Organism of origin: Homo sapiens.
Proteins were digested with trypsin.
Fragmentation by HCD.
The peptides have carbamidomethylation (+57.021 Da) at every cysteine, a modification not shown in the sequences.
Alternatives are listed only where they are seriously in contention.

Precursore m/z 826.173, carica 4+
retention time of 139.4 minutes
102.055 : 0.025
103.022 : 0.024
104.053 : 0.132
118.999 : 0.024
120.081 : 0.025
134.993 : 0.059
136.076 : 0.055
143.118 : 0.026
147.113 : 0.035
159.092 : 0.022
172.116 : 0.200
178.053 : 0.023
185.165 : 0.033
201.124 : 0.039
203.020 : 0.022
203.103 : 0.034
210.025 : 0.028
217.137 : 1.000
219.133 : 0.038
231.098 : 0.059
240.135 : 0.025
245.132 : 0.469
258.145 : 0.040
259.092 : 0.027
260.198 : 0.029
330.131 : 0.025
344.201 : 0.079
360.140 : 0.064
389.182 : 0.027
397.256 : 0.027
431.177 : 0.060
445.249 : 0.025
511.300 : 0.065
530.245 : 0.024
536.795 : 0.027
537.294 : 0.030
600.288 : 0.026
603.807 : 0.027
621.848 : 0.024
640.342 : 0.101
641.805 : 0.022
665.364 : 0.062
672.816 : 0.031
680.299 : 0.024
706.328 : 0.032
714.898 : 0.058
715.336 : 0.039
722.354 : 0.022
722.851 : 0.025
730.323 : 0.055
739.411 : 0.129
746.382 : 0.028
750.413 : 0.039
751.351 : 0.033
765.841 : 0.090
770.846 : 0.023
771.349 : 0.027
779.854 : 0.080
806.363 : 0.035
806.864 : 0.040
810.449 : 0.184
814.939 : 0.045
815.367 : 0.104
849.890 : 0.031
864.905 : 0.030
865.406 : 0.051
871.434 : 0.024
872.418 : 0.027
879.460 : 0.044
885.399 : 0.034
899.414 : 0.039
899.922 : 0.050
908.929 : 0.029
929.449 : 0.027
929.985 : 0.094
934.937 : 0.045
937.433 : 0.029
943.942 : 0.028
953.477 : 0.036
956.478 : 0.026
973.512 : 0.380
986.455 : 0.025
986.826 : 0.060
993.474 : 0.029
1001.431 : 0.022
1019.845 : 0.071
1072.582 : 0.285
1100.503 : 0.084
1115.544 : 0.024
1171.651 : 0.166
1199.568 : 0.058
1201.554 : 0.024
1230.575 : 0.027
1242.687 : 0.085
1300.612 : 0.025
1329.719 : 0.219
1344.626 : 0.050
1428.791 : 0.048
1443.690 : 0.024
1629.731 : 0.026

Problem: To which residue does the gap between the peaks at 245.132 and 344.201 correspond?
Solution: The separation is 99.069, consistent with valine (V) at residue mass 99.068.

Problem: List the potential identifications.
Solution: MIVTAYEHGLDNVTEEAVSAVVYAVENHLK
Posterior probability: 99%

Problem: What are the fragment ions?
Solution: 102.06: E immonium; 104.05: M immonium; 136.08: Y immonium; 147.11: y1; 201.12: internal-VT; 203.10: internal-TE-CO; 217.14: a2; 231.10: internal-TE; 240.14: internal-AVS-H2O; 245.13: b2; 258.15: internal-AVS; 259.09: internal-EE; 260.20: y2; 330.13: internal-EEA; 344.20: b3; 360.14: internal-TEE; 397.26: y3; 431.18: internal-TEEA; 445.25: b4; 511.30: y4; 536.80: y9²⁺; 537.29: y9²⁺ 13C; 621.85: y11²⁺; 640.34: y5; 665.36: y12²⁺; 672.82: b12²⁺; 714.90: y13²⁺; 722.35: b13²⁺; 722.85: b13²⁺ 13C; 739.41: y6; 750.41: y14²⁺; 810.45: y7; 814.94: y15²⁺; 879.46: y16²⁺; 929.99: y17²⁺; 937.43: b17²⁺; 956.48: y8-NH3; 973.51: y8; 986.83: y27³⁺; 1019.85: y28³⁺; 1072.58: y9; 1171.65: y10; 1230.58: b11; 1242.69: y11; 1329.72: y12; 1344.63: b12; 1428.79: y13; 1443.69: b13